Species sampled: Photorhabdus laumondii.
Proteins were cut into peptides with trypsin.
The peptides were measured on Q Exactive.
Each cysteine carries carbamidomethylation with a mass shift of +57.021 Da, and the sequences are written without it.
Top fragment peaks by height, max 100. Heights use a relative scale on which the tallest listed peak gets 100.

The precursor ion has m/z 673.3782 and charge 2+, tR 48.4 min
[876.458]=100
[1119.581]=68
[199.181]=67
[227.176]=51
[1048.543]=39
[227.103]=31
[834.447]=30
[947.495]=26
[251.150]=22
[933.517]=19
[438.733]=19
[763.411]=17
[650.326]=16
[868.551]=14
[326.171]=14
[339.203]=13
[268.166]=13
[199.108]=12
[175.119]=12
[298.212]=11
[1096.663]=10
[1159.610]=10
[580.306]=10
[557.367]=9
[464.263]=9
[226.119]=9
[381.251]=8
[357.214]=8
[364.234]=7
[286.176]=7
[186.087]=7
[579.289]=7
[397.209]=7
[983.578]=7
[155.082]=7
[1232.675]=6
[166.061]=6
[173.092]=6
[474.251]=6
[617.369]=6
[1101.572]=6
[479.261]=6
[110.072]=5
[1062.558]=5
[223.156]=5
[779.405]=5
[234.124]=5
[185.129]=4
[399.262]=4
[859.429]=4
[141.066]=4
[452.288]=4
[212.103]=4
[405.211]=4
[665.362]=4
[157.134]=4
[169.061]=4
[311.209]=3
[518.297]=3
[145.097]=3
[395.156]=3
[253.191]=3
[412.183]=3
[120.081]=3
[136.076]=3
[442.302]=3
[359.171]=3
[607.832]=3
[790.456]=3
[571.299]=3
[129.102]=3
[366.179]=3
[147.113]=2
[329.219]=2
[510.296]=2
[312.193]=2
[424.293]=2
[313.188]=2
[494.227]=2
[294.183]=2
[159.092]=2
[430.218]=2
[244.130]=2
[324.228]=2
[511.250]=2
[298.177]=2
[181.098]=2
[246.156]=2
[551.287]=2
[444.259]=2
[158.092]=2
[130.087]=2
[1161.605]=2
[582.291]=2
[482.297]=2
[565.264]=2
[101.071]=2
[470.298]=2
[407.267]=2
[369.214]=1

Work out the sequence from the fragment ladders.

Precursor at m/z 673.3782 and 2+, hence neutral mass 1344.742 Da.

In the y series, reading runs from the C-terminus and begins at water plus a proton (19.018):
y1 175.119: +156.101 = R
y3 405.211: +230.092 = perhaps E + T, or M + V (order unknown)
y4 518.297: +113.086 = L/I
y5 665.362: +147.065 = F
y6 779.405: +114.043 = N
y7 876.458: +97.053 = P
y8 947.495: +71.037 = A
y9 1048.543: +101.048 = T
y10 1119.581: +71.038 = A
y11 1232.675: +113.094 = L/I
The whole peptide (MH+) lies 113.07 above the last y ion, matching L/I

Reading from the N-terminal end, the b series starts at a proton (1.007):
b2 227.176: +226.169 = possibly L/I + L/I
b3 298.212: +71.036 = A
b4 399.262: +101.050 = T
b5 470.298: +71.036 = A

What the steps support is LLATAPNFL[gap 230.092]R; they leave the rest open. Each L may be isoleucine.

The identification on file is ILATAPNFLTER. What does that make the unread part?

230.092: TE, 230.090 by calculation
The peptide's calculated mass is 1344.740 Da.

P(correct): 0.99
Matched peaks: y(7) at 876.458; y(10) at 1119.581; a(2) at 199.181; b(2) at 227.176; y(9) at 1048.543; y(8) at 947.495; y(7)^2 at 438.733; int(LAT-H2O) at 268.166; y(1) at 175.119; b(3) at 298.212; int(ATA-H2O) at 226.119; b(4)-H2O at 381.251; int(LATA) at 357.214; int(LAT) at 286.176; int(AT-H2O) at 155.082; y(11) at 1232.675; int(AT) at 173.092; y(8)^2 at 474.251; y(10)-H2O at 1101.572; y(6) at 779.405; int(LA) at 185.129; b(4) at 399.262; y(7)-NH3 at 859.429; b(5)-H2O at 452.288; int(PN) at 212.103; y(3) at 405.211; y(5) at 665.362; int(LA-CO) at 157.134; y(4) at 518.297; int(AT-CO) at 145.097; Imm-F at 120.081; a(5) at 442.302; int(PNF) at 359.171; y(11)-H2O^2 at 607.832; y(7)-NH3^2 at 430.218; int(ATA) at 244.130; y(10)-H2O^2 at 551.287; y(1)-NH3 at 158.092; b(5) at 470.298